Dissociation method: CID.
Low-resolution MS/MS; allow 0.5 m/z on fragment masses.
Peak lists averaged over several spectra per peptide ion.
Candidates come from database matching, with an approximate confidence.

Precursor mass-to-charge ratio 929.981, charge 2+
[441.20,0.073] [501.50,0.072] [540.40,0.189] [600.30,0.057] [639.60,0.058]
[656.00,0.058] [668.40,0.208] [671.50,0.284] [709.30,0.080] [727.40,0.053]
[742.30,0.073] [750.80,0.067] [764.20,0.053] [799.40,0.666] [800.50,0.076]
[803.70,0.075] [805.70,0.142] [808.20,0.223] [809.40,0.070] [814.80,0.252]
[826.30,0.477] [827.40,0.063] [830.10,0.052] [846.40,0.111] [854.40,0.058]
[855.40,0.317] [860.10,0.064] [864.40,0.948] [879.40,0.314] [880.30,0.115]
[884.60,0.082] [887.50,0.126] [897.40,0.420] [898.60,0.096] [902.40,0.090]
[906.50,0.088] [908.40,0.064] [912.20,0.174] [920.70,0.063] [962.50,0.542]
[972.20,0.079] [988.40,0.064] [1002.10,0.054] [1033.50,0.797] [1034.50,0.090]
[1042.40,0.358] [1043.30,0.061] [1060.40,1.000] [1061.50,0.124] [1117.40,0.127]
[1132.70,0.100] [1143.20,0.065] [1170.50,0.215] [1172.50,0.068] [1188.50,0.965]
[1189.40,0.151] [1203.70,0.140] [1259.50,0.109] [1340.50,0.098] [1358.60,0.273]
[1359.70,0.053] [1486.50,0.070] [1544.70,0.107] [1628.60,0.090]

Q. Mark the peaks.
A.
600.30: y6
671.50: y7
709.30: b7-H2O
727.40: b7
742.30: y8
799.40: y9
800.50: y9 isotope
808.20: b8-H2O
826.30: b8
827.40: b8 isotope
879.40: b9-H2O
880.30: b9-H2O isotope
897.40: b9
898.60: b9 isotope
962.50: y10
1033.50: y11
1034.50: y11 isotope
1042.40: b10-H2O
1043.30: b10-H2O isotope
1060.40: b10
1061.50: b10 isotope
1117.40: b11
1132.70: y12
1170.50: b12-H2O
1188.50: b12
1189.40: b12 isotope
1203.70: y13
1259.50: b13
1340.50: b14-H2O
1358.60: b14
1359.70: b14 isotope
1544.70: y16
1628.60: b17

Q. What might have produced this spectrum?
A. SINPDEAVAYGAAVQAAVL
Certainty: 0.99
Alternatives: -

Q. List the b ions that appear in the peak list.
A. b7, b8, b9, b10, b11, b12, b13, b14 and b17.

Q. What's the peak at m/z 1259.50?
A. The ion b13 gives the peak at m/z 1259.50; it corresponds to the first 13 residues (SINPDEAVAYGAA), charge 1+.

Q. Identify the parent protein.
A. Probable heat shock protein ssa2 (ssa2, O59855), residues 360 to 378; number of other genes with the same peptide: 1.